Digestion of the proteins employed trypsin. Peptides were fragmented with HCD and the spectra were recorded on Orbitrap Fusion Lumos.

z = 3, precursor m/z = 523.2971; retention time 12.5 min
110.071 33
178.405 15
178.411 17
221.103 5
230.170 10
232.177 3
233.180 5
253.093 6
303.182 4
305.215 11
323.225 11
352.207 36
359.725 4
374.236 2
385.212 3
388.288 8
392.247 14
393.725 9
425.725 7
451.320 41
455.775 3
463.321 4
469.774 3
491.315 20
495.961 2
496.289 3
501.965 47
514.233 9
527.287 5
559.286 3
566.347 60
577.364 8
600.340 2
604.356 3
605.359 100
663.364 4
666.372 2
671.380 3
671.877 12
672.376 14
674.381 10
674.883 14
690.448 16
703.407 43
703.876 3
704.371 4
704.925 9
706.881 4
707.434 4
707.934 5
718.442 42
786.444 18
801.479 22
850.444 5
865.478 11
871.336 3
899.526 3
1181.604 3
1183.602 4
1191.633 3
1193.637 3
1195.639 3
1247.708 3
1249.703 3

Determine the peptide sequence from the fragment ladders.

Neutral precursor mass: 1566.869 Da, from m/z 523.2971 at charge 3+.

y ions in order from the C-terminus, measured from water plus a proton (19.018):
y1 451.320: +432.302 = K(+304.21)
y2 566.347: +115.027 = D
y3 703.407: +137.060 = H
y4 850.444: +147.037 = M(+15.99)
Beyond the last y ion, up to the whole peptide (MH+): 717.43 = an unread stretch

Stepping through the b ions from the N-terminus, beginning from a proton (1.007):
b1 392.247: +391.240 = S with the terminal +304.21
b2 491.315: +99.068 = V
b3 605.359: +114.044 = N
b4 718.442: +113.083 = L/I
b5 865.478: +147.036 = M(+15.99)
Taking water and the last b ion from MH+ leaves 684.39 = an unread stretch

[TMTpro]-SVNIM[Oxidation]HDK[TMTpro] is the matched peptide, and its calculated mass is 1566.869 Da. The masses do not tell L from I, so that choice is not read from the ladders.

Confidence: firm, 99%
Fragment ions:
mz,ion
451.320,y1
566.347,y2
703.407,y3
352.207,y3^2
850.444,y4
425.725,y4^2
392.247,b1
491.315,b2
605.359,b3
718.442,b4
865.478,b5
559.286,b7^2
786.444,y4-64
393.725,y4-64^2
899.526,y5-64
801.479,b5-64
463.321,a2
577.364,a3
690.448,a4
501.965,prec-64^3
253.093,internal-HD
110.071,immonium H
305.215,intact tag